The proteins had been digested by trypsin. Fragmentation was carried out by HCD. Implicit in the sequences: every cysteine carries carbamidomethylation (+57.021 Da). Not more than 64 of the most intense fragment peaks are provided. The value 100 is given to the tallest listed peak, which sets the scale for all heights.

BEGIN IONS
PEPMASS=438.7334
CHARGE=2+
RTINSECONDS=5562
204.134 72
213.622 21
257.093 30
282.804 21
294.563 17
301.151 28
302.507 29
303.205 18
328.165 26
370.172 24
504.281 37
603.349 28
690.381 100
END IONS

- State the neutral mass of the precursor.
  875.452 Da, i.e. (m/z − 1.00728) × 2.

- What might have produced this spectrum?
  WSVNSVGK 99%

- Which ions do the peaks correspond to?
  m/z 690.38: y7
m/z 204.13: y2
m/z 504.28: y5
m/z 301.15: int(SVN)
m/z 603.35: y6
m/z 303.21: y3

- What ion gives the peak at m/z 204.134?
  For m/z 204.134, the assignment is y2: the last 2 residues (GK), charge 1+.